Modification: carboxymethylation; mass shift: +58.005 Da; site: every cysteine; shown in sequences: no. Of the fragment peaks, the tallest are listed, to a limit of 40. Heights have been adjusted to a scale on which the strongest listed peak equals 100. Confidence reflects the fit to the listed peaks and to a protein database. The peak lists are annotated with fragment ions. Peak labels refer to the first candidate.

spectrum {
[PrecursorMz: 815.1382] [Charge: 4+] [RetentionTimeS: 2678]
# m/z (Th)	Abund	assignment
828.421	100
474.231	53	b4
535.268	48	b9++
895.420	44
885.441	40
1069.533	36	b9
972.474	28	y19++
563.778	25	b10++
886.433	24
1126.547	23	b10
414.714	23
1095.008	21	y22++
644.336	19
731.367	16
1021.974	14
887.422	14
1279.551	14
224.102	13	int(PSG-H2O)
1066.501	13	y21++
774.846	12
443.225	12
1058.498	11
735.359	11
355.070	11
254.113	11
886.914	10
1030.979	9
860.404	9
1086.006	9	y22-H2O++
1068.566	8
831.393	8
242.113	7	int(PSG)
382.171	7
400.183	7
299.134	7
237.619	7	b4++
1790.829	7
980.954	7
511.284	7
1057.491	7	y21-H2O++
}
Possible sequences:
  MVDKMFGFLGTSGGLPGQEGQAPSGFEDLER [60%]
Observed mass: 3256.524 Da

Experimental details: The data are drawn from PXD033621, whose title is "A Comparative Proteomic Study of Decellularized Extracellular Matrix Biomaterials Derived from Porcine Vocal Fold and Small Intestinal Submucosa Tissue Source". Sample source (organism): Sus scrofa. Experimental condition: material: vocal fold; treatment: native (not decellularized). Peptides were generated by digestion with trypsin. Run on Orbitrap Fusion.